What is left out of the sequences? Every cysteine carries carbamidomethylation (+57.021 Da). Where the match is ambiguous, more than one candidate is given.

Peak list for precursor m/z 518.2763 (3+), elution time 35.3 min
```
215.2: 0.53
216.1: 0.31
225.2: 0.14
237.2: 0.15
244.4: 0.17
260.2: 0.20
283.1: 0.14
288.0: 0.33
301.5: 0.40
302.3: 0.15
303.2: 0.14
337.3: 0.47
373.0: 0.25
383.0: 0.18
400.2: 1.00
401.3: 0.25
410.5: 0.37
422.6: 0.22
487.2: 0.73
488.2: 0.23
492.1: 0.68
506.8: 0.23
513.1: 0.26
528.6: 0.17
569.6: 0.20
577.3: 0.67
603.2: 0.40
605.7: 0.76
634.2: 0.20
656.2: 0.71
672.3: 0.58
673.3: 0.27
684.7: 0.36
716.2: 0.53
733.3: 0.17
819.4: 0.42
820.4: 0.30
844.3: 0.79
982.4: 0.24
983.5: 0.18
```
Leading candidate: ELTGGLYFGQPSKR (0.99)
Elemental formula: C70H109N19O21
Precursor error: +1.6 ppm
Bond coverage: 8 of 13
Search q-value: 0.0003
Protein: 3-isopropylmalate dehydrogenase (leuB, P05645)
Order not shown by the fragments: E1-L2, G5-L6, G9-Q10, P11-S12, K13-R14
Annotation:
215.2,a2
303.2,y2
410.5,y7(2+)
487.2,y4
488.2,y4 isotope
492.1,y8(2+)
577.3,y10(2+)
605.7,y11(2+)
656.2,y12(2+)
672.3,y6
673.3,y6 isotope
819.4,y7
982.4,y8
983.5,y8 isotope

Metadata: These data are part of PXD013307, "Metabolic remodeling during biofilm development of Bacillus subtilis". Species sampled: Bacillus subtilis subsp. subtilis NCIB 3610 = ATCC 6051 = DSM 10. Sample details: strain: NCIB 3610; material: pellicle biofilm cells; time: 28 h. The protein sample was treated with trypsin for digestion. Precursors were fragmented using HCD. Fragment m/z values are accurate only to about 0.5.